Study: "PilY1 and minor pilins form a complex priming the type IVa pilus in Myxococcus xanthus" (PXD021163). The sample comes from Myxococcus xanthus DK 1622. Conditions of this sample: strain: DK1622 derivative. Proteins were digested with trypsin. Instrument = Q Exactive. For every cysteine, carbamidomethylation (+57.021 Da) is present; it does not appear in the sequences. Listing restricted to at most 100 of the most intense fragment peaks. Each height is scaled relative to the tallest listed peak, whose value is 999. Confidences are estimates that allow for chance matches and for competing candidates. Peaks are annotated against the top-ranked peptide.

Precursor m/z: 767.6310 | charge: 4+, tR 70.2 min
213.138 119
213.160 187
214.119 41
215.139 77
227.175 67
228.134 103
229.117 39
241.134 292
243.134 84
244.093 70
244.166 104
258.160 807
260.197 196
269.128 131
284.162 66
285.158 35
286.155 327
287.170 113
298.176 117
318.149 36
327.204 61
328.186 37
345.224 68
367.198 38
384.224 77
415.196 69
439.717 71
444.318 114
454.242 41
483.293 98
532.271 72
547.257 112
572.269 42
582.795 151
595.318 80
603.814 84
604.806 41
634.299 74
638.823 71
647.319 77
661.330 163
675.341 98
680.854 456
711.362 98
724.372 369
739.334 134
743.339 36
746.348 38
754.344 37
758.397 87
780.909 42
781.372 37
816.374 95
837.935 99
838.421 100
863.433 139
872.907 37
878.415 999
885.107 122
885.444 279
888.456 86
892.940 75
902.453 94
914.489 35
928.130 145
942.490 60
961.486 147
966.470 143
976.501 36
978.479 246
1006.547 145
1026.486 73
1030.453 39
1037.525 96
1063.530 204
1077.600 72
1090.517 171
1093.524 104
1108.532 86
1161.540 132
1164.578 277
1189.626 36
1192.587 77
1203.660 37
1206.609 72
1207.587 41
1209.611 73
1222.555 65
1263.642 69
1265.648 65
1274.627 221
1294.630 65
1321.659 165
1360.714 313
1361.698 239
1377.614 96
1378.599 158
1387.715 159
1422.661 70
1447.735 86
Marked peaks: 345.22 (y3); 634.30 (y5); 781.37 (y6); 878.42 (y7); 439.72 (y7++); 1063.53 (y9); 532.27 (y9++); 1164.58 (y10); 582.80 (y10++); 1263.64 (y11); 1360.71 (y12); 680.85 (y12++); 454.24 (y12+++); 1447.74 (y13); 724.37 (y13++); 780.91 (y14++); 837.94 (y15++); 902.45 (y16++); 885.11 (y23+++); 928.13 (y24+++); 286.16 (b2); 415.20 (b3); 754.34 (b12++); 258.16 (a2); 228.13 (internal NI); 229.12 (internal VE); 244.09 (internal EN); 284.16 (internal SPV); 287.17 (internal TGK); 298.18 (internal ISP); 384.22 (internal TGKP); 483.29 (internal PVTGK); 885.44 (y23+++ M+1)
Assignment: WVEPTRGQYFENISPVTGKPFCEVAR
ID confidence: high
Not ruled out: -
Mods: only the fixed ones; Share of listed intensity explained: 48%; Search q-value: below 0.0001; Protein match: Aldehyde dehydrogenase family protein (MXAN_5040, Q1D2C8); Species: Myxococcus xanthus; Order taken from the database: W1-V2, P4-F10, G18-K19, C22-E23, V24-R26